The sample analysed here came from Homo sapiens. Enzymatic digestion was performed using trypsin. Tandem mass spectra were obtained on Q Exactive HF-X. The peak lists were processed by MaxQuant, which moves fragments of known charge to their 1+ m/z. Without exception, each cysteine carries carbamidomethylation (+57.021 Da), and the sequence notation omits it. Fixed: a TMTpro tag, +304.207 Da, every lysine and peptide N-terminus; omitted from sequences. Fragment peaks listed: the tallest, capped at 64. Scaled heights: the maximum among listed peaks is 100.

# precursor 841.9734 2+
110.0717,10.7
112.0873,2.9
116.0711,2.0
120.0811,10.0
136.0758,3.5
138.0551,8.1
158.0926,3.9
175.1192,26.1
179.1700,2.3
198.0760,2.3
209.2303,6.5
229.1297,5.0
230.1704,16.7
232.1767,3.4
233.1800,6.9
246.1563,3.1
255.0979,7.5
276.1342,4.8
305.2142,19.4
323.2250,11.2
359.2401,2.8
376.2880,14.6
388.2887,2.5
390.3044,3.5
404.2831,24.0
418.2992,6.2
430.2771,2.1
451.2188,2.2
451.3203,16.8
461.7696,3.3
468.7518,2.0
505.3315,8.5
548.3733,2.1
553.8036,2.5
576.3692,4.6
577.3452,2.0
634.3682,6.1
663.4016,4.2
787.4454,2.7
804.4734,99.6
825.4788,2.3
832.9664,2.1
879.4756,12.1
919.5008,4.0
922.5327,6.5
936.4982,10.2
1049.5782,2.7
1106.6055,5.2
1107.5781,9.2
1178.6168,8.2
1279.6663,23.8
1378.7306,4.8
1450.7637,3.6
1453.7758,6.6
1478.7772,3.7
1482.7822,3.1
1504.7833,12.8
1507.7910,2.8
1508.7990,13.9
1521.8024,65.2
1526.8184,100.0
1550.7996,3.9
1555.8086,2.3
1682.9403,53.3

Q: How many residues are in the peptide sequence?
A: 14 residues long.

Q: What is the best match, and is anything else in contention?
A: VTASTDGIGFAIAR, 0.99

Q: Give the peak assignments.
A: 804.4734 y8; 1682.9403 parent; 175.1192 y1; 404.2831 b1; 1279.6663 y13; 305.2142 tag ion; 376.2880 a1; 879.4756 b6; 936.4982 b7; 120.0811 immonium F; 1107.5781 y11; 505.3315 b2; 1178.6168 y12; 634.3682 y6; 1106.6055 b9; 229.1297 y2-NH3; 276.1342 GFA internal; 576.3692 b3; 663.4016 b4; 919.5008 y9; 158.0926 y1-NH3; 246.1563 y2; 112.0873 immonium R-NH3; 359.2401 y3; 787.4454 y8-NH3; 1049.5782 b8; 548.3733 a3; 430.2771 y4; 832.9664 parent-H2O++; 577.3452 y5

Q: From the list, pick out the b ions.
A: b1, b2, b3, b4, b6, b7, b8 and b9.

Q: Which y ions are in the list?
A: y1, y2, y3, y4, y5, y6, y8, y9, y11, y12 and y13.

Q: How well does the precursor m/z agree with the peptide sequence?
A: Compared with the calculated m/z (841.9735), the error amounts to -0.1 ppm.

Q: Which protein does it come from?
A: Dehydrogenase/reductase SDR family member 4-like 2 (DHRS4L2, Q6PKH6), residues 37 to 50; number of other genes with the same peptide: 1.